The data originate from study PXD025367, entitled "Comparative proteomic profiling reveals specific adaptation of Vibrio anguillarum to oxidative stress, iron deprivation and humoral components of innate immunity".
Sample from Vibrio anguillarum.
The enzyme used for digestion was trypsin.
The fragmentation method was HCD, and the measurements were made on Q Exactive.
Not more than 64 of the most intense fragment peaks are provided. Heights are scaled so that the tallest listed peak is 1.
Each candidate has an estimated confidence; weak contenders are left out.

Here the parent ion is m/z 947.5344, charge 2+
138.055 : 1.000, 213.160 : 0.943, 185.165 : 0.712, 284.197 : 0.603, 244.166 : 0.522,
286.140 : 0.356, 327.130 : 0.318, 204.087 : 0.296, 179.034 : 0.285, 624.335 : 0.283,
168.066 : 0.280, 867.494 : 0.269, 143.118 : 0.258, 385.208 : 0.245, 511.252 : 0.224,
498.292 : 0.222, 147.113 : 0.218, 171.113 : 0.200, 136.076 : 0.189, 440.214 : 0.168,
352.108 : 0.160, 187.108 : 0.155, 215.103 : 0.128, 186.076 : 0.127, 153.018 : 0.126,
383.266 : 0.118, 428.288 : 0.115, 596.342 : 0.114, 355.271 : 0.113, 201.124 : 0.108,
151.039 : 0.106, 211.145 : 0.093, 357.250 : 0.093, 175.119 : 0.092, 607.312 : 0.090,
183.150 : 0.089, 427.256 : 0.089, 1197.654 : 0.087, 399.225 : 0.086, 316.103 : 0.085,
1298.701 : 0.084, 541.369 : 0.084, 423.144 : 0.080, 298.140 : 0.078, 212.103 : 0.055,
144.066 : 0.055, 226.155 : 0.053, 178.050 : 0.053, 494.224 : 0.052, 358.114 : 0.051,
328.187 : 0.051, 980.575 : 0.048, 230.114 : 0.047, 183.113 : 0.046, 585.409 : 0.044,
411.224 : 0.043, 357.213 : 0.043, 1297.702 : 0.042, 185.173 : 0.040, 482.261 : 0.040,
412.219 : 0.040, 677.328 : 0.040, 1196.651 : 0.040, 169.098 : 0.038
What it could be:
* LVAVDVTSEIPNDLALPK, probability 99%
Modifications: none; Chemical formula: C85H144N20O28; Monoisotopic mass: 1893.0459 Da; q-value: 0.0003; Neutral mass: 1893.054 Da; Stretches of unproven order: L1-V2, S8-E9, P11-D13
Fragment assignments:
147.113,y1
185.165,a2
213.160,b2
226.155,y2-H2O
244.166,y2
284.197,b3
286.140,int. AVD
327.130,int. PND
355.271,a4
357.250,y3
383.266,b4
385.208,int. VAVD
428.288,y4
440.214,int. IPND
498.292,b5
511.252,int. PNDLA
541.369,y5
624.335,int. PNDLAL
867.494,y8
980.575,y9
1196.651,y11
1297.702,y12